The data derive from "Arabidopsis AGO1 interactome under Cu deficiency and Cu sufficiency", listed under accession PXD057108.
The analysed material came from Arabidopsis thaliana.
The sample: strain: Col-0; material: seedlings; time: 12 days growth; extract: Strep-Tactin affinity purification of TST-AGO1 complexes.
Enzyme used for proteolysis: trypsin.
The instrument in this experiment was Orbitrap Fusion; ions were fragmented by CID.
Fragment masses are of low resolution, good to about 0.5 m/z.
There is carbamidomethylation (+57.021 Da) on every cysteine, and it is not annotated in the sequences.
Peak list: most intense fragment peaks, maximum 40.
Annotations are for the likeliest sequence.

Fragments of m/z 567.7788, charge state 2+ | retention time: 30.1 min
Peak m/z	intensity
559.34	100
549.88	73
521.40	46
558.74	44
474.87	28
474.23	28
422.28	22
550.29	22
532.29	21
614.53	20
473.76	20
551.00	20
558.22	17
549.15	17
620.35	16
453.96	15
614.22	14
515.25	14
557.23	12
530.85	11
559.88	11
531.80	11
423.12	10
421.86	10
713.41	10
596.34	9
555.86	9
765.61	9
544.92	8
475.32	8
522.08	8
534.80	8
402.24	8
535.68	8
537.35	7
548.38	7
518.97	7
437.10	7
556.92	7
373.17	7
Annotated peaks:
  422.28 y3
  521.40 y4
  620.35 y5
  402.24 b4
  515.25 b5
  614.22 b6
  713.41 b7
  596.34 b6-H2O
  558.74 precursor-H2O^2+
Possible peptides: {"DGNDLVVM(+15.99)QK": "strong, 90%"}
Precursor mass error: +3.9 ppm
Matched intensity: 25%
Residues the ladder does not order: D1-D4, M8-K10